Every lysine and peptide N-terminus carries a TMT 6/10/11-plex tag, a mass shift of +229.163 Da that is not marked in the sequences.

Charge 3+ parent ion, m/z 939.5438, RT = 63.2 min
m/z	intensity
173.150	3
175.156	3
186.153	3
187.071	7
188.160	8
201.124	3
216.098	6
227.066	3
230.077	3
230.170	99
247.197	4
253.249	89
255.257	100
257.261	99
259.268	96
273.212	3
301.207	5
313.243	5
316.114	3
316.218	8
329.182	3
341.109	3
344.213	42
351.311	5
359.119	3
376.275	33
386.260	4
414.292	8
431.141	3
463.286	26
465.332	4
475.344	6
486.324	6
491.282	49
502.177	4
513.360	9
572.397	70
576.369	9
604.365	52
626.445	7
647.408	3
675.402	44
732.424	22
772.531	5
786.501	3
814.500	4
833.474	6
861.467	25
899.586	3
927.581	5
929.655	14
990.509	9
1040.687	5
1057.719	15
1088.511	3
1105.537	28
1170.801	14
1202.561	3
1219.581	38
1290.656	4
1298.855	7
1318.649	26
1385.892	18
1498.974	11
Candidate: NFLAGEEDNVISQIQKPVK [99%]
Matched intensity: 60% | Cleavages seen: 18 of 18 | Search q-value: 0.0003 | Neutral mass: 2815.610 Da
Assigned peaks:
tag ion: 230.170
y3: 572.397
b3: 604.365
b2: 491.282
b4: 675.402
b1: 344.213
b9: 1219.581
y1: 376.275
b8: 1105.537
b10: 1318.649
a2: 463.286
b6: 861.467
b5: 732.424
y8: 1385.892
y5: 1057.719
y4: 929.655
y6: 1170.801
y9: 1498.974
a3: 576.369
b7: 990.509
a1: 316.218
int. GE: 187.071
y7: 1298.855
int. SQ: 216.098
y2: 475.344
a6: 833.474
int. QK: 486.324
y5-NH3: 1040.687
a10: 1290.656
y4++: 465.332
int. GEED: 431.141
int. EDN: 359.119
int. ISQ: 329.182
int. DN: 230.077
int. GEE: 316.114
b9-NH3: 1202.561
int. IS: 201.124
a4: 647.408
b8-NH3: 1088.511
int. EDN-H2O: 341.109

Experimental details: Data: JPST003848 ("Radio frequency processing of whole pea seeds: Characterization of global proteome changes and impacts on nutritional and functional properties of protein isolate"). The sample was taken from Lathyrus oleraceus subsp. oleraceus. Conditions of this sample: material: seed protein isolate. Enzymatic digestion was performed using trypsin. Data acquired on Q Exactive.